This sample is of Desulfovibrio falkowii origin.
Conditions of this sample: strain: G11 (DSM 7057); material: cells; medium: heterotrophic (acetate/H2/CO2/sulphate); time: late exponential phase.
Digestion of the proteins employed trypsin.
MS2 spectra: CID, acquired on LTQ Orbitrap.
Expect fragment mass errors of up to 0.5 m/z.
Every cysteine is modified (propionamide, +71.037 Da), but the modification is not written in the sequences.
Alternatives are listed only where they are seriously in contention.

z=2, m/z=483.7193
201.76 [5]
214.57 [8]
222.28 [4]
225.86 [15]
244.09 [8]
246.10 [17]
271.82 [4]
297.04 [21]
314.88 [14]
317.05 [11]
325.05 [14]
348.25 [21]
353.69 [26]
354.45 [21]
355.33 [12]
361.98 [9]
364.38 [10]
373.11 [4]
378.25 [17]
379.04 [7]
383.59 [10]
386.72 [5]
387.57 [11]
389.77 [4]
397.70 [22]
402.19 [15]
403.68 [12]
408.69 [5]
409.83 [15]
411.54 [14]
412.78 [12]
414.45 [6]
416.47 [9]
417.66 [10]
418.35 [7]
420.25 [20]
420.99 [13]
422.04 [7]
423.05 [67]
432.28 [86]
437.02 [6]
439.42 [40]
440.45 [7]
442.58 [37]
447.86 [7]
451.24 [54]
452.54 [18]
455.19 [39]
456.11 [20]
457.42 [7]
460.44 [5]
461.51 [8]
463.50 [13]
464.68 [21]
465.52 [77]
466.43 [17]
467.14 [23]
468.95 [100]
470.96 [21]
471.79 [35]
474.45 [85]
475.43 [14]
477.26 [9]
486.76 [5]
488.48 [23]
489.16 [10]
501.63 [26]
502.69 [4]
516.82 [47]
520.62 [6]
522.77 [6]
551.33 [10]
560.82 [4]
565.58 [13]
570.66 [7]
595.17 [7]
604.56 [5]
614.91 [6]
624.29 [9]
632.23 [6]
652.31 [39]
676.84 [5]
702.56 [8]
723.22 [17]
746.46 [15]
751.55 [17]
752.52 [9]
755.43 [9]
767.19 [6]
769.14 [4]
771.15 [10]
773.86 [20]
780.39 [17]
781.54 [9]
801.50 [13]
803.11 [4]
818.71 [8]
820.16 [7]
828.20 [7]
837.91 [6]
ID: ENAGYDAAR
Posterior probability: 0.90
Other possibilities: -
Mods: none
Molecular formula: C39H59N13O16
Precursor mass error: +3.9 ppm
Backbone bonds with an ion: 6 of 8
Observed mass: 965.424 Da
Order not shown by the fragments: E1-N2, A8-R9
Fragment annotation:
ion	m/z
b2	244.09
y2	246.10
b3-H2O	297.04
y3	317.05
y4	432.28
prec-H2O^2	474.45
y5	595.17
b6-H2O	632.23
y6	652.31
y7	723.22